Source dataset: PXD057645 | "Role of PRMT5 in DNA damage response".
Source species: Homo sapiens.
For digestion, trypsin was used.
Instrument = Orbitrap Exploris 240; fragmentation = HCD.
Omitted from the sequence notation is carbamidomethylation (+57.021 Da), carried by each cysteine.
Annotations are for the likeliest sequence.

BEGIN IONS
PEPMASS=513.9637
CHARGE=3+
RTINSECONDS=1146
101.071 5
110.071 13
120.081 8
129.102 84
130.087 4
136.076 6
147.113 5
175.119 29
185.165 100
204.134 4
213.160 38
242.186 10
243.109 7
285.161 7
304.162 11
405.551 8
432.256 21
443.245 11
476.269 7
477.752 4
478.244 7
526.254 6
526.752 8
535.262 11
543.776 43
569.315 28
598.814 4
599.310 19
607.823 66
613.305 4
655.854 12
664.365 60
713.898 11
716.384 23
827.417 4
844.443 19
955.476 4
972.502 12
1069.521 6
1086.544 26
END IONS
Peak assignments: 101.071 imm. Q; 110.071 imm. H; 120.081 imm. F; 175.119 y1+; 185.165 a2+; 213.160 b2+; 242.186 int(IK); 243.109 int(NQ); 285.161 y4++; 304.162 y2+; 405.551 y9+++; 432.256 y3+; 443.245 y10+++; 476.269 y11+++; 477.752 y7-H2O++; 478.244 y7-NH3++; 535.262 y8-NH3++; 543.776 y8++; 569.315 y4+; 598.814 y9-H2O++; 599.310 y9-NH3++; 607.823 y9++; 655.854 y10-NH3++; 664.365 y10++; 713.898 y11++; 716.384 y5+; 827.417 y6-NH3+; 844.443 y6+; 955.476 y7-NH3+; 972.502 y7+; 1069.521 y8-NH3+; 1086.544 y8+
Candidates, best first:
1. LVIKNQQFHKER (confidence 0.99)
Backbone bonds with an ion: 11 of 11
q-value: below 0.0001
Taxon: Homo sapiens
Measured neutral mass: 1538.869 Da
Residues whose order the peaks leave open: none